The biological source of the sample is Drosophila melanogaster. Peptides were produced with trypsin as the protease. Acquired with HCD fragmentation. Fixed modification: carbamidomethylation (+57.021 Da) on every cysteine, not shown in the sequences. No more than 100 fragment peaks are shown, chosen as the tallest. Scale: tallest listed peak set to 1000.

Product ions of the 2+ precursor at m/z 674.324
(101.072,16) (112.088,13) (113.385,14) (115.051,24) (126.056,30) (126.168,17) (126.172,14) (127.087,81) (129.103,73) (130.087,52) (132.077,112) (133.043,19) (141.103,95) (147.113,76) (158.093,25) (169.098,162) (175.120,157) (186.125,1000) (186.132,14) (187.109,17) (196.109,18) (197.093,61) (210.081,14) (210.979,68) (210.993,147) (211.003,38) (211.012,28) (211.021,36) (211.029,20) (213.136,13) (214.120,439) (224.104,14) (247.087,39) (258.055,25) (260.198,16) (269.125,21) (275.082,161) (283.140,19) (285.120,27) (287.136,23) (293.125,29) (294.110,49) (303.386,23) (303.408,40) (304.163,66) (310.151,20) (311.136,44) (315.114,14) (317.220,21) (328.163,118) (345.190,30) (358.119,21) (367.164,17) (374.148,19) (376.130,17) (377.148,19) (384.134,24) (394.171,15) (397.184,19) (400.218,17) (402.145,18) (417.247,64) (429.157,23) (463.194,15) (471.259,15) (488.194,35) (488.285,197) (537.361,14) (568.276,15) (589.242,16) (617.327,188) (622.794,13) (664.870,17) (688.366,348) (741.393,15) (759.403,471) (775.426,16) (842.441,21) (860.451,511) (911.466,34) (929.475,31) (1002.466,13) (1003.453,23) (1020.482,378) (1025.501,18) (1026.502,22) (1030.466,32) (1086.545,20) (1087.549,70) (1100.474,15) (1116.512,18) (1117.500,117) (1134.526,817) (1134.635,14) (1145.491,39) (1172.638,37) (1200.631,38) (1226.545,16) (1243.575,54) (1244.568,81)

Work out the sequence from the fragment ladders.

Precursor at m/z 674.324 and 2+, hence neutral mass 1346.633 Da.

y ladder, read from the C-terminal end, beginning with water plus a proton (19.018):
y1 175.120: +156.102 = R
y2 304.163: +129.043 = E
y3 417.247: +113.084 = L/I
y4 488.285: +71.038 = A
y5 617.327: +129.042 = E
y6 688.366: +71.039 = A
y7 759.403: +71.037 = A
y8 860.451: +101.048 = T
y9 1020.482: +160.031 = C(+57.02)
y10 1134.526: +114.044 = N
Subtract the last y ion from the whole peptide (MH+): 213.11 = a gap that may be G + R, or N + V (this step gives no order)

b ions read from the N-terminal end; the starting point is a proton (1.007):
b2 214.120: +213.113 = a gap that may be G + R, or N + V (this step gives no order)
b3 328.163: +114.043 = N
b4 488.194: +160.031 = C(+57.02)
b5 589.242: +101.048 = T

These steps get as far as <213.113>NCTAAEALER, leaving the gaps open. Any L could be I.

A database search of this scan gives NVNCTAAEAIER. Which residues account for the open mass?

NV accounts for the 213.113 gap (calc. 213.111).
Peptide mass: 1346.625 Da (calculated).

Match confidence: firm, 99%
Explained peaks:
| m/z | ion |
|---|---|
| 112.09 | imm R-NH3 |
| 133.04 | imm C(cam) |
| 158.09 | y(1)-NH3 |
| 175.12 | y(1) |
| 186.13 | a(2) |
| 196.11 | b(2)-H2O |
| 197.09 | b(2)-NH3 |
| 214.12 | b(2) |
| 247.09 | NC-CO internal |
| 275.08 | NC internal |
| 287.14 | y(2)-NH3 |
| 304.16 | y(2) |
| 310.15 | b(3)-H2O |
| 311.14 | b(3)-NH3 |
| 328.16 | b(3) |
| 358.12 | NCT-H2O internal |
| 374.15 | VNC internal |
| 376.13 | NCT internal |
| 400.22 | y(3)-NH3 |
| 417.25 | y(3) |
| 471.26 | y(4)-NH3 |
| 488.19 | b(4) |
| 488.29 | y(4) |
| 589.24 | b(5) |
| 617.33 | y(5) |
| 688.37 | y(6) |
| 741.39 | y(7)-H2O |
| 759.40 | y(7) |
| 842.44 | y(8)-H2O |
| 860.45 | y(8) |
| 1002.47 | y(9)-H2O |
| 1003.45 | y(9)-NH3 |
| 1020.48 | y(9) |
| 1116.51 | y(10)-H2O |
| 1117.50 | y(10)-NH3 |
| 1134.53 | y(10) |